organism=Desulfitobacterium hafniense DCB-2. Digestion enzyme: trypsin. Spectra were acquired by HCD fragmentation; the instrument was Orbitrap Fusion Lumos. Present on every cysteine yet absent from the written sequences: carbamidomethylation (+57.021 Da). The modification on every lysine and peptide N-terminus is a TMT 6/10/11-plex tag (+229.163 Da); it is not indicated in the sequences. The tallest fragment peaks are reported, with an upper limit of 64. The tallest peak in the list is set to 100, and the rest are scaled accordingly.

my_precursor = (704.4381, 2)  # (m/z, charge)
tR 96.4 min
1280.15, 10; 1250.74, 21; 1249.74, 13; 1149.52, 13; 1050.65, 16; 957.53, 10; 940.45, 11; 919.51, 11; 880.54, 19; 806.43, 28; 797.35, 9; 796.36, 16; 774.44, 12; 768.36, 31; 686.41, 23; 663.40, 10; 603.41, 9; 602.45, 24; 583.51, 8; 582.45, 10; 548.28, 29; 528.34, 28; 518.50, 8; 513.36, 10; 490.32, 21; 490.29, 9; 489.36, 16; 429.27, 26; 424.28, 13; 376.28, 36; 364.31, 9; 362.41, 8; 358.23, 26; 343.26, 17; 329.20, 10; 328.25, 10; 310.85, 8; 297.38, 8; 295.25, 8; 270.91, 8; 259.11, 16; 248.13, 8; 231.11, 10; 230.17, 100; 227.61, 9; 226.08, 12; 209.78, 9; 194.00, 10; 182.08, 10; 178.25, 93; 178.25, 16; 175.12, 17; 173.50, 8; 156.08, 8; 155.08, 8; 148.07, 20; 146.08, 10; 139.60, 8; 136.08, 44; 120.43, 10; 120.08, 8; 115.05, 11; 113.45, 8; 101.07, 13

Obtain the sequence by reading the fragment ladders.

The neutral mass of the precursor (m/z 704.4381, 2+) is 1406.862 Da.

With water plus a proton (19.018) as the starting point, the y ladder from the C-terminus reads:
y1 376.28: +357.26 = K(+229.16)
y2 489.36: +113.08 = L/I
y3 602.45: +113.09 = L/I
y5 880.54: +278.09 = tentatively D + Y, or F + M, or M + M(+15.99), order unknown
y7 1050.65: +170.11 = tentatively A + V, or G + L/I, order unknown
From the last y ion up to MH+: 357.22 = Q with the terminal +229.16

The b series is read from the N-terminus and starts from a proton (1.007):
b1 358.23: +357.22 = Q with the terminal +229.16
b2 429.27: +71.04 = A
b3 528.34: +99.07 = V
b5 806.43: +278.09 = tentatively D + Y, or F + M, or M + M(+15.99), order unknown
b6 919.51: +113.08 = L/I
Final b -> MH+ less water: 470.35 = tentatively K(+229.16) + L/I, order unknown

Reading, N- to C-terminus: QAV[278.09 Da]LLK (unresolved stretches are given as masses). Any L could be I.

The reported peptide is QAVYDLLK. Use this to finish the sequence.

278.09 Da is YD, whose residues add up to 278.090.
Total: 1406.854 Da calculated, 1406.862 Da from the precursor.

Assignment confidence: 0.98
Ions assigned: {"imm Q": 101.07, "imm Y": 136.08, "whole tag": 230.17, "b1": 358.23, "y1": 376.28, "b2": 429.27, "y2": 489.36, "b3": 528.34, "y3": 602.45, "b5": 806.43, "y5": 880.54, "b6": 919.51, "y7": 1050.65}